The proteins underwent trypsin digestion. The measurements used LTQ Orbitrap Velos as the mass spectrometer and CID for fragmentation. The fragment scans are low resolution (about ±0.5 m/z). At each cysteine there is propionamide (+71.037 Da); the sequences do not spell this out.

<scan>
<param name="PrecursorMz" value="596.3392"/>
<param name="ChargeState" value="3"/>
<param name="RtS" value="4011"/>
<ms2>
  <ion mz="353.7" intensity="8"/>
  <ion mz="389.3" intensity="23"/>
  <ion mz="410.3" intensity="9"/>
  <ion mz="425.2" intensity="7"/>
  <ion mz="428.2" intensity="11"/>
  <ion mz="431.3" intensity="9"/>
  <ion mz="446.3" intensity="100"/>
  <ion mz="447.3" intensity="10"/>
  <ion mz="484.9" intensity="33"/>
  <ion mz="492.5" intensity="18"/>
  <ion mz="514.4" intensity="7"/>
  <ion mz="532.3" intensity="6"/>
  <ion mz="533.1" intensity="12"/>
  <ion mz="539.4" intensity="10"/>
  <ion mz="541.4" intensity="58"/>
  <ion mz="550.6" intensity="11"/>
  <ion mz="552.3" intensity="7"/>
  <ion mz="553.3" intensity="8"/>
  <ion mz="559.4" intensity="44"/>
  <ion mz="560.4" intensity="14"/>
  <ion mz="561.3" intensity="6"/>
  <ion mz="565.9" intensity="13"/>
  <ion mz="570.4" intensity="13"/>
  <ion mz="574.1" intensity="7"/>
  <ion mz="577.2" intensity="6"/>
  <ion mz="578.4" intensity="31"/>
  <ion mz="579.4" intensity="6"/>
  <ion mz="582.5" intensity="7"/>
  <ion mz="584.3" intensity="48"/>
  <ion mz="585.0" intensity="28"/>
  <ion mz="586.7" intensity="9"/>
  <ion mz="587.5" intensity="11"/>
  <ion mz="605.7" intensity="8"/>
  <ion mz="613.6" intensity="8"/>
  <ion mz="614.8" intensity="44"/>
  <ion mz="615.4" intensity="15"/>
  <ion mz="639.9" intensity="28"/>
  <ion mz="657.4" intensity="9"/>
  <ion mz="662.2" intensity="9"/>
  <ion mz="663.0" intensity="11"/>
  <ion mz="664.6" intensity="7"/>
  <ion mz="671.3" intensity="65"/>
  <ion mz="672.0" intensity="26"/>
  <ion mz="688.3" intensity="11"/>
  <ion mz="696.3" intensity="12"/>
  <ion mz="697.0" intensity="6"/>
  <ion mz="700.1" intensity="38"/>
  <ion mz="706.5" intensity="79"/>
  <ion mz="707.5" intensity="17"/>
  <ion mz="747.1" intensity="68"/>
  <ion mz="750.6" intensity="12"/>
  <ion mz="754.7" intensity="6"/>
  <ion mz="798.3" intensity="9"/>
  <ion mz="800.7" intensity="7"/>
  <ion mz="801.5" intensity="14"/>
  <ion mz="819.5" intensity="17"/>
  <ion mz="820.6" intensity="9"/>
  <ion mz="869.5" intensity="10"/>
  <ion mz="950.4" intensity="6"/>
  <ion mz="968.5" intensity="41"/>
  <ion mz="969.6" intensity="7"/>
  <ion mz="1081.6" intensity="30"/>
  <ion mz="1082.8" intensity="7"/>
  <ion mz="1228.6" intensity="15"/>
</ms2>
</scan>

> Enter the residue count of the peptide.
It contains 16 residues.

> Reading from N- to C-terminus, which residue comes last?
Arginine, R.

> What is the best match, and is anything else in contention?
#1 QVTLQSPDVIFIGTIR (firm)

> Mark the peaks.
| m/z | ion |
|---|---|
| 353.7 | y6²⁺ |
| 389.3 | y3 |
| 410.3 | y7²⁺ |
| 425.2 | b4-NH3 |
| 428.2 | y4-H2O |
| 446.3 | y4 |
| 447.3 | y4+i |
| 484.9 | b9²⁺ |
| 532.3 | b10-H2O²⁺ |
| 541.4 | b10²⁺ |
| 552.3 | b5-H2O |
| 553.3 | b5-NH3 |
| 559.4 | y5 |
| 560.4 | y5+i |
| 565.9 | y10²⁺ |
| 570.4 | b5 |
| 614.8 | b11²⁺ |
| 657.4 | b6 |
| 664.6 | y12-H2O²⁺ |
| 671.3 | b12²⁺ |
| 700.1 | b13²⁺ |
| 706.5 | y6 |
| 707.5 | y6+i |
| 750.6 | b14²⁺ |
| 801.5 | y7-H2O |
| 819.5 | y7 |
| 820.6 | y7+i |
| 869.5 | b8 |
| 950.4 | b9-H2O |
| 968.5 | b9 |
| 969.6 | b9+i |
| 1081.6 | b10 |
| 1082.8 | b10+i |
| 1228.6 | b11 |

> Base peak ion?
Identity of m/z 446.3: y4 - the last 4 residues (GTIR), charge 1+.

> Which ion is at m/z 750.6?
The peak at m/z 750.6 is assigned to b14²⁺, which represents the first 14 residues (QVTLQSPDVIFIGT), charge 2+.

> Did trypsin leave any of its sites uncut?
None.